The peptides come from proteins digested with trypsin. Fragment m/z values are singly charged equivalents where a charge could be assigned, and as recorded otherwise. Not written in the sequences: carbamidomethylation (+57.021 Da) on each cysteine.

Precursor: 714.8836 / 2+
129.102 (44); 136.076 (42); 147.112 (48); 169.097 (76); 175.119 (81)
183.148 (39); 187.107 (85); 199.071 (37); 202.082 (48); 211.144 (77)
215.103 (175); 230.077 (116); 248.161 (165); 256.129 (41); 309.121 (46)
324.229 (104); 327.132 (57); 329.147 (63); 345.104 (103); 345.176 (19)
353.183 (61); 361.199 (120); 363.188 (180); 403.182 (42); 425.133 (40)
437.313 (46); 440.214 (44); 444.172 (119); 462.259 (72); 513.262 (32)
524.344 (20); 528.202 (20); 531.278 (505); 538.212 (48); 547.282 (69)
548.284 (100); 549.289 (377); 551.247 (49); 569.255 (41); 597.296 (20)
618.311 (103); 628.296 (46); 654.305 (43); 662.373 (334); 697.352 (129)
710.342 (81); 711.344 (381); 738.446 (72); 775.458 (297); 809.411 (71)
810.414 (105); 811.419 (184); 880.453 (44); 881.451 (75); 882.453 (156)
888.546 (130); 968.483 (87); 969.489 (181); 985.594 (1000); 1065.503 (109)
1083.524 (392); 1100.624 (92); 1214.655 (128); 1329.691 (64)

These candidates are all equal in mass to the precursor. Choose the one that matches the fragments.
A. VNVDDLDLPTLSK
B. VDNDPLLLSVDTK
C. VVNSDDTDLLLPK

B: VDNDPLLLSVDTK. Matches (b and y ions) = 2 for A, 16 for B and 2 for C.

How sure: 99%
Marked peaks: 129.102 y1-H2O | 147.112 y1 | 183.148 internal-PL-CO | 187.107 a2 | 202.082 internal-DN-CO | 211.144 internal-PL | 215.103 b2 | 230.077 internal-DN | 248.161 y2 | 324.229 internal-PLL | 327.132 internal-NDP | 329.147 b3 | 345.104 internal-DND | 345.176 y3-H2O | 363.188 y3 | 403.182 internal-SVDT | 437.313 internal-PLLL | 440.214 internal-NDPL | 444.172 b4 | 462.259 y4 | 524.344 internal-PLLLS | 531.278 y5-H2O | 549.289 y5 | 654.305 b6 | 662.373 y6 | 775.458 y7 | 888.546 y8 | 985.594 y9 | 1100.624 y10 | 1214.655 y11 | 1329.691 y12